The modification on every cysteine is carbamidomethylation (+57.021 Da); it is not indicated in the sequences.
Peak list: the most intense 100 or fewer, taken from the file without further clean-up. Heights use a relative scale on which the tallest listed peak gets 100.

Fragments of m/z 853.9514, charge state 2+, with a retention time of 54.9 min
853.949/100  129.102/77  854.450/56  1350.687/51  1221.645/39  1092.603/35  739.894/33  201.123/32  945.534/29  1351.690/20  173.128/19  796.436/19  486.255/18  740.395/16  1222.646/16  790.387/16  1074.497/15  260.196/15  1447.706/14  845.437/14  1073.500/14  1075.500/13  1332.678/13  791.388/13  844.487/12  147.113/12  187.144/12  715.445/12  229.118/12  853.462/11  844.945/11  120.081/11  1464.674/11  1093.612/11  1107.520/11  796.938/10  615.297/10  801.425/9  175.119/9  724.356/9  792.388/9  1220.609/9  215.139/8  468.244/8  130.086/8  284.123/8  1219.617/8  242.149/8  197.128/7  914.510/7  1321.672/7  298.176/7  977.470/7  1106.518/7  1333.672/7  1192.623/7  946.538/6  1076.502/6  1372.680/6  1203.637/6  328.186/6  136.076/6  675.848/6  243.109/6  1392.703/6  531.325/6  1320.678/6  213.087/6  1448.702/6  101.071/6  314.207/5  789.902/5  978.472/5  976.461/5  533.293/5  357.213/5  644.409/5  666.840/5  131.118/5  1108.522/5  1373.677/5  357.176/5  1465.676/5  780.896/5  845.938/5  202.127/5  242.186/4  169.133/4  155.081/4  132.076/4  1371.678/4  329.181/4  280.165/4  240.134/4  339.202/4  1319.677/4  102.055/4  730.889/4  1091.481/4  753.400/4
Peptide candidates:
1. DLKEEFTEALRDLK, 99%
Modified residues: none
Monoisotopic mass: 1705.8887 Da
Matched intensity: 67%
Cleavages seen: 13 of 13
Species: Homo sapiens
Observed mass: 1705.888 Da
Residues the ladder does not order: none
Fragment matches: 147.113 is y1, 260.196 is y2, 531.325 is y4, 644.409 is y5, 715.445 is y6, 844.487 is y7, 945.534 is y8, 1092.603 is y9, 1221.645 is y10, 1350.687 is y11, 675.848 is y11++, 739.894 is y12++, 796.436 is y13++, 229.118 is b2, 357.213 is b3, 486.255 is b4, 615.297 is b5, 1332.678 is b11, 666.840 is b11++, 1447.706 is b12, 724.356 is b12++, 780.896 is b13++, 129.102 is y1-H2O, 130.086 is y1-NH3, 242.186 is y2-H2O, 1203.637 is y10-H2O, 730.889 is y12-H2O++, 339.202 is b3-H2O, 468.244 is b4-H2O, 201.123 is a2, 844.945 is precursor-H2O++, 845.437 is precursor-NH3++, 853.949 is precursor++, 102.055 is immonium E, 120.081 is immonium F, 202.127 is a2 M+1, 740.395 is y12++ M+1, 796.938 is y13++ M+1, 845.938 is precursor-NH3++ M+1, 854.450 is precursor++ M+1, 946.538 is y8 M+1, 1093.612 is y9 M+1, 1222.646 is y10 M+1, 1333.672 is b11 M+1, 1351.690 is y11 M+1, 1448.702 is b12 M+1

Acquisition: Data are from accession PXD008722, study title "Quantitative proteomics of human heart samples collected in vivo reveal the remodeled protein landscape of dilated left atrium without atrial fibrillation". This one is from Homo sapiens. Conditions of this sample: material: right atrium biopsy; clinical group: mitral valve regurgitation; fraction: 3. The protein sample was treated with trypsin for digestion. Instrument: Q Exactive; fragmentation: HCD.